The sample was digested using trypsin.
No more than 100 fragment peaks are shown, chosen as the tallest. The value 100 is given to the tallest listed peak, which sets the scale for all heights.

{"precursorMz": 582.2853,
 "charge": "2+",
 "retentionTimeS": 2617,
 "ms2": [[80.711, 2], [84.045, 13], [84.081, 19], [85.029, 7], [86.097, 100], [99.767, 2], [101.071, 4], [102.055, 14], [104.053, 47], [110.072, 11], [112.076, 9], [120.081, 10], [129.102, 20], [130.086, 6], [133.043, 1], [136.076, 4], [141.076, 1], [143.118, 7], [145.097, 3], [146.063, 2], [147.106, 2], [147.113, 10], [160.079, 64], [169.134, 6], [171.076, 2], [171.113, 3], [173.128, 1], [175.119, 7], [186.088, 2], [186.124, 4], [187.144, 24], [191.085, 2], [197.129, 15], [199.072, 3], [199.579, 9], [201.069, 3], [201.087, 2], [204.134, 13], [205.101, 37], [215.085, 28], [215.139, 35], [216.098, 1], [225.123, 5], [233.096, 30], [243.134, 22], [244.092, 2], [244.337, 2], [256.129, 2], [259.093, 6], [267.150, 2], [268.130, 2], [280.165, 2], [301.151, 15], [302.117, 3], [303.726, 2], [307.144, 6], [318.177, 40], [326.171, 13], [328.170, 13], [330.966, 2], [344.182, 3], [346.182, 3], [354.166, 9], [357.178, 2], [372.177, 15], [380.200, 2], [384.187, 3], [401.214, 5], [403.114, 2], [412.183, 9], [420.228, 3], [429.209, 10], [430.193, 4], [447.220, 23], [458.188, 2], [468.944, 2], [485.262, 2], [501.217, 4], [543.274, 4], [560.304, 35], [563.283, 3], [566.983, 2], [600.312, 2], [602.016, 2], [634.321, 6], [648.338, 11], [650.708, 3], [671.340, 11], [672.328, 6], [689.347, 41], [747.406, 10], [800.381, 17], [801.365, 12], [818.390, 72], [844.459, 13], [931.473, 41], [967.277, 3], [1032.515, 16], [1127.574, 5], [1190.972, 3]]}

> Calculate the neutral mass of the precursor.
1162.556 Da, i.e. (m/z − 1.00728) × 2.

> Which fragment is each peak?
immonium E-H2O (84.045); immonium K-NH3 (84.081); immonium L/I (86.097); immonium E (102.055); immonium M (104.053); y1-H2O (129.102); y1-NH3 (130.086); y1 (147.113); y2-H2O (186.124); internal TI-CO (187.144); internal TI-H2O (197.129); y2 (204.134); a2 (205.101); b2-H2O (215.085); internal TI (215.139); internal EN-CO (216.098); internal IE-H2O (225.123); b2 (233.096); internal IE (243.134); internal EN (244.092); internal EE (259.093); y3-NH3 (301.151); y3 (318.177); internal TIE-H2O (326.171); b3-H2O (328.170); internal TIE (344.182); b3 (346.182); internal IEE-H2O (354.166); internal LEN (357.178); internal IEE (372.177); y4-H2O (429.209); y4-NH3 (430.193); y4 (447.220); internal IEEL (485.262); internal EELE (501.217); y5-NH3 (543.274); y5 (560.304); y6-H2O (671.340); y6 (689.347); y7-H2O (800.381); y7-NH3 (801.365); y7 (818.390); y8 (931.473); y9 (1032.515)

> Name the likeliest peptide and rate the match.
MTIEELENGK
Conf.: 99%